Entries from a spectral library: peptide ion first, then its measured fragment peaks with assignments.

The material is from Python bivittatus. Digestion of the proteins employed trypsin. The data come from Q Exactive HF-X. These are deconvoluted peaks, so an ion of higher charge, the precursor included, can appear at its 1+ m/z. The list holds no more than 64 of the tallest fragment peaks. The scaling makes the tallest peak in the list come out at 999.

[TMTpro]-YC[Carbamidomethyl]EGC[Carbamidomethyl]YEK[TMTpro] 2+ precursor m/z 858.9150
[
110.072 : 24
136.076 : 14 Imm-Y
138.055 : 12
173.150 : 20
175.119 : 20
179.170 : 16
211.142 : 17
230.170 : 192
232.140 : 21
232.177 : 20
233.180 : 58
248.194 : 14
305.214 : 146 tag ion
323.225 : 35
388.288 : 37
440.283 : 77 a1+
451.320 : 184 y1+
468.278 : 158 b1+
580.362 : 82 y2+
600.313 : 22 a2+
619.410 : 14
628.308 : 70 b2+
729.355 : 33 a3+
743.427 : 69 y3+
757.351 : 108 b3+
805.359 : 16
814.373 : 47 b4+
849.911 : 25 parent-H2O++
903.456 : 40 y4+
945.340 : 12
946.408 : 49 a5+
960.477 : 147 y5+
974.403 : 107 b5+
976.471 : 16
1046.455 : 14
1071.511 : 15 y6-H2O+
1089.519 : 46 y6+
1094.432 : 22
1109.470 : 36 a6+
1111.389 : 26
1137.466 : 69 b6+
1238.514 : 30 a7+
1249.551 : 113 y7+
1256.490 : 17
1266.509 : 146 b7+
1272.667 : 24
1276.676 : 44
1284.521 : 29
1331.535 : 43
1357.598 : 24
1412.615 : 59
1432.799 : 204
1469.651 : 13
1484.642 : 32
1487.659 : 87
1538.665 : 36
1542.681 : 103
1555.683 : 388
1560.699 : 999
1586.683 : 18
1590.696 : 15
1625.812 : 16
1699.798 : 19
1716.820 : 901 parent+
]
Match probability: 99%

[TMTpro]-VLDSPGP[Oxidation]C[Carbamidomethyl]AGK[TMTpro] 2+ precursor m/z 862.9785
[
110.072 : 16
138.055 : 19
175.119 : 25
230.170 : 128
232.177 : 28
233.180 : 41
246.156 : 44
248.194 : 19
276.216 : 26
305.214 : 110 tag ion
322.240 : 18
323.225 : 34
376.288 : 124 a1+
388.288 : 27
404.283 : 318 b1+
406.263 : 14
450.267 : 13
451.320 : 92 y1+
508.341 : 106 y2+
517.367 : 104 b2+
579.379 : 62 y3+
632.394 : 378 b3+
648.400 : 78
691.431 : 38 a4+
701.415 : 22 b4-H2O+
719.426 : 248 b4+
731.437 : 24
744.410 : 16
745.453 : 87
803.477 : 18
816.481 : 15 b5+
845.508 : 14 a6+
873.500 : 108 b6+
899.527 : 282
986.561 : 214
988.517 : 29
990.536 : 31
1006.527 : 19 y7+
1039.572 : 21
1075.557 : 16 y8-H2O+
1077.573 : 15
1093.562 : 14 y8+
1101.586 : 54
1110.614 : 29
1214.672 : 87
1313.742 : 19
1388.785 : 28
1439.796 : 15
1443.813 : 34
1457.810 : 154
1461.825 : 382
1509.806 : 14
1546.792 : 13
1547.815 : 31
1550.818 : 60
1563.847 : 45
1568.863 : 133
1599.936 : 47
1603.941 : 81
1617.945 : 999
1660.875 : 25
1666.914 : 117
1706.930 : 103
1724.989 : 210
]
Match probability: 85%

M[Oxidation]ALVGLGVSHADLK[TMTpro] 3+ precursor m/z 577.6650
[
110.072 : 320 Imm-H
155.081 : 170 b2-CH4SO+
171.113 : 39 internal-GL
185.165 : 64 internal-LV-CO
191.085 : 720 a2+
195.113 : 48
197.103 : 48 internal-SH-CO
209.103 : 89 internal-HA
213.160 : 33 internal-LV
219.080 : 999 b2+
225.098 : 183 internal-SH
228.134 : 124 internal-GLG
230.170 : 54
233.181 : 47
240.134 : 156
240.171 : 99
250.155 : 83
268.166 : 342 b3-CH4SO+
270.181 : 75 internal-LVG
296.135 : 64 internal-SHA
299.208 : 85
304.169 : 114 a3+
305.214 : 74 tag ion
314.156 : 79 b3-H2O+
323.225 : 57
324.131 : 48 internal-HAD
327.203 : 84 internal-VGLG
332.164 : 771 b3+
388.288 : 38
398.276 : 35
411.162 : 84 internal-SHAD
451.320 : 441 y1+
452.225 : 41
523.298 : 50
533.284 : 36
551.294 : 82
564.404 : 416 y2+
567.254 : 34
622.330 : 63
632.353 : 38
650.360 : 37
679.431 : 505 y3+
721.399 : 41
737.357 : 93
750.468 : 650 y4+
814.423 : 35
836.425 : 78
850.440 : 51
869.516 : 35 y5-H2O+
887.527 : 548 y5+
949.511 : 41
956.551 : 47 y6-H2O+
974.559 : 572 y6+
1073.627 : 51 y7+
1130.649 : 253 y8+
1140.619 : 142
1144.629 : 46
1238.685 : 89
1243.731 : 136 y9+
1300.754 : 388 y10+
1351.771 : 38
1399.821 : 295 y11+
1512.906 : 85 y12+
1583.942 : 38 y13+
]
Match probability: 99%

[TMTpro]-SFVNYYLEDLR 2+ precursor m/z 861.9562
[
110.072 : 29
112.087 : 13 Imm-R-NH3
115.087 : 16
120.081 : 31 Imm-F
136.076 : 152 Imm-Y
156.113 : 20
157.108 : 14 y1-H2O+
158.092 : 36 y1-NH3+
175.119 : 212 y1+
201.123 : 13
230.170 : 81
233.180 : 29
270.192 : 13 y2-H2O+
271.176 : 58 y2-NH3+
288.203 : 999 y2+
305.214 : 55 tag ion
323.225 : 33
358.161 : 18 internal-LED
364.251 : 18 a1+
376.717 : 13
386.202 : 18 y3-NH3+
392.246 : 98 b1+
403.230 : 71 y3+
418.298 : 11
441.177 : 15 internal-NYY
451.320 : 34
458.248 : 16
511.320 : 28 a2+
521.224 : 12 internal-YLED
521.306 : 14 b2-H2O+
532.272 : 12 y4+
539.315 : 93 b2+
610.387 : 25 a3+
638.383 : 82 b3+
645.356 : 17 y5+
678.393 : 14
752.426 : 156 b4+
808.419 : 31 y6+
887.495 : 37 a5+
915.489 : 141 b5+
971.482 : 39 y7+
1050.556 : 16 a6+
1068.499 : 27 y8-NH3+
1078.552 : 99 b6+
1085.526 : 64 y8+
1184.593 : 45 y9+
1191.635 : 26 b7+
1274.568 : 25
1280.585 : 47
1320.680 : 20 b8+
1331.665 : 69 y10+
1418.693 : 43
1435.706 : 98 b9+
1490.730 : 29
1493.738 : 56
1531.753 : 11 b10-NH3+
1544.740 : 51
1548.756 : 145
1561.763 : 500
1566.779 : 926
1589.751 : 14
1591.767 : 76
1704.882 : 28
1722.900 : 731 parent+
]
Match probability: 99%

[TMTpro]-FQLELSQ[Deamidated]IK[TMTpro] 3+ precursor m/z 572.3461
[
110.072 : 30
120.081 : 21 Imm-F
136.076 : 14
171.077 : 18
173.129 : 19 internal-LS-CO
175.119 : 13
183.113 : 50 internal-LS-H2O
183.149 : 29
189.087 : 41 internal-SQ[Deamidated]-CO
197.129 : 85
199.071 : 47 internal-SQ[Deamidated]-H2O
201.124 : 37 internal-LS
211.144 : 18
215.139 : 54 internal-LE-CO
217.082 : 91 internal-SQ[Deamidated]
225.124 : 56 internal-LE-H2O
230.170 : 66
232.177 : 19
233.180 : 25
243.134 : 86 internal-LE
276.677 : 31
278.183 : 15
282.706 : 18 y2++
284.161 : 12
294.145 : 37
305.214 : 87 tag ion
312.155 : 67 internal-ELS-H2O
323.225 : 21
326.171 : 13
330.166 : 16 internal-ELS
388.288 : 25
418.299 : 26
424.288 : 27 a1+
450.317 : 24
451.320 : 999 y1+
452.283 : 232 b1+
468.279 : 26
469.310 : 86
502.791 : 12
552.347 : 39 a2+
555.358 : 24
563.403 : 13
564.405 : 562 y2+
579.340 : 13
580.342 : 911 b2+
599.319 : 43
648.404 : 36
665.431 : 71 a3+
675.437 : 54 y3-H2O+
676.400 : 17 b3-NH3+
693.424 : 584 b3+
712.403 : 58
762.468 : 30 y4-H2O+
780.479 : 213 y4+
794.474 : 81 a4+
805.443 : 20 b4-NH3+
821.465 : 15
822.469 : 991 b4+
893.563 : 52 y5+
935.553 : 105 b5+
1004.574 : 94 b6-H2O+
1022.587 : 55 b6+
1133.618 : 38 b7-H2O+
1151.626 : 49 b7+
]
Match probability: 99%